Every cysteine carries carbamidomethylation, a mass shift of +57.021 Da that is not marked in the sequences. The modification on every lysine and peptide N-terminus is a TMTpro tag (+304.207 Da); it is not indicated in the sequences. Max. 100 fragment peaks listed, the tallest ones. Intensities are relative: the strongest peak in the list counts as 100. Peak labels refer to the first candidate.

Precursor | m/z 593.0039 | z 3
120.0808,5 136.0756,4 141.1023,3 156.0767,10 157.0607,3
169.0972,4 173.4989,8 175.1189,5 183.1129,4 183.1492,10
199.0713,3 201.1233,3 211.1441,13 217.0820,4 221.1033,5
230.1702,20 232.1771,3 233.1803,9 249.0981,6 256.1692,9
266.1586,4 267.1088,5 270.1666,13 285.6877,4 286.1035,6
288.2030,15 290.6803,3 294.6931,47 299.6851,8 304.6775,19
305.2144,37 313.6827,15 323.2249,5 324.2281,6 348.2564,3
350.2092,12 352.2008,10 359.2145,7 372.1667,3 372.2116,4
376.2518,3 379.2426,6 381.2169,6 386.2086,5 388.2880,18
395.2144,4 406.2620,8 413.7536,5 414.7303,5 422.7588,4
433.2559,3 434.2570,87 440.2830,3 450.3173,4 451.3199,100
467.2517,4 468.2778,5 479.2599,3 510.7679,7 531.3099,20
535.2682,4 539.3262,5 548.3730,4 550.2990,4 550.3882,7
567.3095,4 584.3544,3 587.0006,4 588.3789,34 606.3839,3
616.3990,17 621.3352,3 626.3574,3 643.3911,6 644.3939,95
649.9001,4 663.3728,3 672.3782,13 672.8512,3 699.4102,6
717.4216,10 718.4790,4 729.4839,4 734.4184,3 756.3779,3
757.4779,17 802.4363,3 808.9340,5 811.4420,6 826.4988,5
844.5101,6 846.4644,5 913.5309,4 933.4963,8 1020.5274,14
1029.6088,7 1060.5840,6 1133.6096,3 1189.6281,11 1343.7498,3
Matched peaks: y1 (451.3199), y2 (588.3789), y2(2+) (294.6931), y3 (717.4216), y3(2+) (359.2145), y4 (846.4644), y5 (933.4963), y5(2+) (467.2517), y6 (1020.5274), y6(2+) (510.7679), y7 (1133.6096), y7(2+) (567.3095), y9 (1343.7498), y9(2+) (672.3782), b1 (434.2570), b2 (531.3099), b3 (644.3939), b4 (757.4779), b5 (844.5101), b7 (1060.5840), b8 (1189.6281), y3-H2O (699.4102), y3-H2O(2+) (350.2092), y4-H2O(2+) (414.7303), y9-H2O(2+) (663.3728), b5-H2O (826.4988), b6-H2O (913.5309), a1 (406.2620), a3 (616.3990), a4 (729.4839), precursor-H2O(3+) (587.0006), IS-H2O internal (183.1129), PL-CO internal (183.1492), SE-H2O internal (199.0713), IS internal (201.1233), PL internal (211.1441), SE internal (217.0820), EH-H2O internal (249.0981), EH internal (267.1088), PLI internal (324.2281), intact tag (305.2144)
Peptide call: EPLISSEEHK
Estimated confidence: 99%
Other contenders: none close
Modifications: only the fixed ones; Calculated mass: 1775.9915 Da; Precursor error: -0.9 ppm; Matched intensity: 66%; Bonds covered: 9 of 9; Protein's organism: Rattus norvegicus; Precursor neutral mass: 1775.990 Da; Stretches of unproven order: none

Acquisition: Derived from Rattus norvegicus. Recorded for this sample: material: whole brain. The proteins were cleaved with trypsin. The instrument was Orbitrap Fusion, and the fragmentation method was HCD.